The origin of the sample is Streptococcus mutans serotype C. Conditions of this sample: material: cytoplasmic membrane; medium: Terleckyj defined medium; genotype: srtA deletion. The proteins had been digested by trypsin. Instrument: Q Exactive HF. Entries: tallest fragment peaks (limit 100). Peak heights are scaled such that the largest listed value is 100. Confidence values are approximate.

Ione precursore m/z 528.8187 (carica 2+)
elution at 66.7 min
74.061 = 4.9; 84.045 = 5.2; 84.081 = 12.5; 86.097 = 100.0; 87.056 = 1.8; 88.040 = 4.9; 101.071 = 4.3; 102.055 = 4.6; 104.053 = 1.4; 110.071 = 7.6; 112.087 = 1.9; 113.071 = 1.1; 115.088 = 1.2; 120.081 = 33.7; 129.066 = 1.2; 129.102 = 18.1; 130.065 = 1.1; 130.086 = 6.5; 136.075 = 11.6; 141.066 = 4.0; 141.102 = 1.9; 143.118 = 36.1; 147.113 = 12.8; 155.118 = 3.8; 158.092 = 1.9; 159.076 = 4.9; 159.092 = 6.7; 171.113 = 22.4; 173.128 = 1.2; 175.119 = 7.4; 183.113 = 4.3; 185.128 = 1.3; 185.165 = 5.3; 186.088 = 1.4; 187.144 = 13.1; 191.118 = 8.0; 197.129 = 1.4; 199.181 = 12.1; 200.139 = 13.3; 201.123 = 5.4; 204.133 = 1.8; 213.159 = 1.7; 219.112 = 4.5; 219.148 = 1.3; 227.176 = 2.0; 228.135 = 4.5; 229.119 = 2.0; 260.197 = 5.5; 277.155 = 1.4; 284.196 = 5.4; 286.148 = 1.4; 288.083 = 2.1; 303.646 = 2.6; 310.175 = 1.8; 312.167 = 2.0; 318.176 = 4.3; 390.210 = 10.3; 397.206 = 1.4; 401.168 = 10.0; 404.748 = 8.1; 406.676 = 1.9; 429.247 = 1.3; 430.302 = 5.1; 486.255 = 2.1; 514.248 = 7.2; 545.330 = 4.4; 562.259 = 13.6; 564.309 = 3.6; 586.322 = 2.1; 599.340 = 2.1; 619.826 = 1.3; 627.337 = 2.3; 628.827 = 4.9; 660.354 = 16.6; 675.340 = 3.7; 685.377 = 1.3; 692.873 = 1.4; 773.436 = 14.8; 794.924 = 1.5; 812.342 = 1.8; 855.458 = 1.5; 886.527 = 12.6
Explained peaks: 147.113: y1, 260.197: y2, 430.302: y4, 545.330: y5, 660.354: y6, 773.436: y7, 886.527: y8, 171.113: b2, 284.196: b3, 627.337: b6, 129.102: y1-H2O, 130.086: y1-NH3, 143.118: a2, 599.340: a6, 185.165: internal VL-CO, 199.181: internal LI-CO, 201.123: internal ID-CO, 213.159: internal VL, 227.176: internal LI, 229.119: internal ID, 288.083: internal DDG, 401.168: internal IDDG, 84.081: imm(K-NH3), 86.097: imm(L/I), 88.040: imm(D)
Assignment: AVLIDDGLIK
Conf.: 99%
Next best: none in contention
Modifications: none
Formula: C48H85N11O15
Calculated monoisotopic mass: 1055.6227 Da
Precursor mass error: +0.2 ppm
Cleavages seen: 7 of 9
Source protein: ABC transporter ATP-binding protein (rgpDc, O82876)